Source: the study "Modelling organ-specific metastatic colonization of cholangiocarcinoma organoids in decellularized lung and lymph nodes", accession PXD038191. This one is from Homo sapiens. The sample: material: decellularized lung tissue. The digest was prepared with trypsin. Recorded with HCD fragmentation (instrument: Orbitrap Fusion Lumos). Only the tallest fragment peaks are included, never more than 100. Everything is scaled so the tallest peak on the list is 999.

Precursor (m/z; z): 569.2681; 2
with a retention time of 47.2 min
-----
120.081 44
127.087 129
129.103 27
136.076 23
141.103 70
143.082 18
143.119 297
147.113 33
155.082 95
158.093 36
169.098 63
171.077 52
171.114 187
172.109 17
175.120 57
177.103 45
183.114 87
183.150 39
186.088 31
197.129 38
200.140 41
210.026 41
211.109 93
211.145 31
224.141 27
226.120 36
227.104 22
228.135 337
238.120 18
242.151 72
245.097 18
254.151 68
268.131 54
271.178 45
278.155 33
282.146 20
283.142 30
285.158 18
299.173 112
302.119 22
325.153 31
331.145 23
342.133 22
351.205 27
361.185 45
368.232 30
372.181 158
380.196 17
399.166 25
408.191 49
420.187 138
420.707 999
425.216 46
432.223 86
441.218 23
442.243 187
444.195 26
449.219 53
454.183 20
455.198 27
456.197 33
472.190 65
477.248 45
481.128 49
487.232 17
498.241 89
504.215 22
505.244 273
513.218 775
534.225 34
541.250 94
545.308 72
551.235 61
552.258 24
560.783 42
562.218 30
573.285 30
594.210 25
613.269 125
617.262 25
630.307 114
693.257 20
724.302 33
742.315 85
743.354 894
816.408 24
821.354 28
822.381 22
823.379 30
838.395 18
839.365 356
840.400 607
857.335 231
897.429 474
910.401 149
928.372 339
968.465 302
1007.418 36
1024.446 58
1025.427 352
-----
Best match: LNAPEN(+0.98)GYMK, probability 0.99
Chemical formula: C49H76N12O17S; Calculated monoisotopic mass: 1136.5172 Da; Bond coverage: 9 of 9; Protein: Sushi repeat-containing protein SRPX (SRPX, P78539); Precursor neutral mass: 1136.522 Da; Stretches of unproven order: none
Peak annotations: [(129.10, "y1-18"), (136.08, "Y immonium"), (147.11, "y1"), (200.14, "a2"), (211.11, "b2-17"), (228.14, "b2"), (271.18, "a3"), (278.16, "y2"), (282.15, "b3-17"), (299.17, "b3"), (420.19, "y7^2+"), (441.22, "y3"), (498.24, "y4"), (504.22, "y9-17^2+"), (613.27, "y5"), (724.30, "y6-18"), (742.32, "y6"), (821.35, "y7-18"), (839.37, "y7"), (910.40, "y8"), (1007.42, "y9-17"), (1024.45, "y9")]